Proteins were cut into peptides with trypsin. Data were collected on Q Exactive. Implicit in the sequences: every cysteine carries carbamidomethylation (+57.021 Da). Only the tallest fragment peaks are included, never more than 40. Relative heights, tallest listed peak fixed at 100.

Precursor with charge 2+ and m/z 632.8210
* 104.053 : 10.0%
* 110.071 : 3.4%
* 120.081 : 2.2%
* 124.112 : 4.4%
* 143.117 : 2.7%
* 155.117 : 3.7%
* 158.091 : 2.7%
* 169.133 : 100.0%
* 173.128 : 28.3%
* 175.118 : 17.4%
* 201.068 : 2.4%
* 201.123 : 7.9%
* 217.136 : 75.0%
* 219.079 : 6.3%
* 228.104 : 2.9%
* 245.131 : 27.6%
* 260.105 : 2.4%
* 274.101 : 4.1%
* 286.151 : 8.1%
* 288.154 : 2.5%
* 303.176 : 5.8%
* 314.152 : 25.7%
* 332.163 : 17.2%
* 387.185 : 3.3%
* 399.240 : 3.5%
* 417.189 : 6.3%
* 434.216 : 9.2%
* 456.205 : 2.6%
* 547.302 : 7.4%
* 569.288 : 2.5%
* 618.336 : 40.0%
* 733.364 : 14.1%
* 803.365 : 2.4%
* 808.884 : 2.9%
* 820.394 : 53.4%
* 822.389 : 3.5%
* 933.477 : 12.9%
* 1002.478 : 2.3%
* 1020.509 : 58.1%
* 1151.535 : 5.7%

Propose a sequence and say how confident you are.
LMSISDALMQR
Confidence in the match: 99%

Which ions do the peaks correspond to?
217.136 a2 | 1020.509 y9 | 820.394 y7 | 618.336 y5 | 173.128 int. SI-CO | 245.131 b2 | 314.152 b3-H2O | 175.118 y1 | 332.163 b3 | 733.364 y6 | 933.477 y8 | 104.053 Imm-M | 434.216 y3 | 286.151 y2-NH3 | 201.123 int. SI | 547.302 y4 | 219.079 int. MS | 417.189 y3-NH3 | 303.176 y2 | 274.101 int. SDA | 387.185 int. ISDA | 158.091 y1-NH3 | 288.154 int. SIS | 803.365 y7-NH3 | 201.068 int. MS-H2O | 260.105 int. MQ

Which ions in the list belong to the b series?
b2 and b3.

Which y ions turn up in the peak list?
y1, y2, y3, y4, y5, y6, y7, y8 and y9.

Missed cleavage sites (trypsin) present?
Missed sites: 0.

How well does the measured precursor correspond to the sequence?
Calculated m/z 632.8230 implies an error of -3.2 ppm.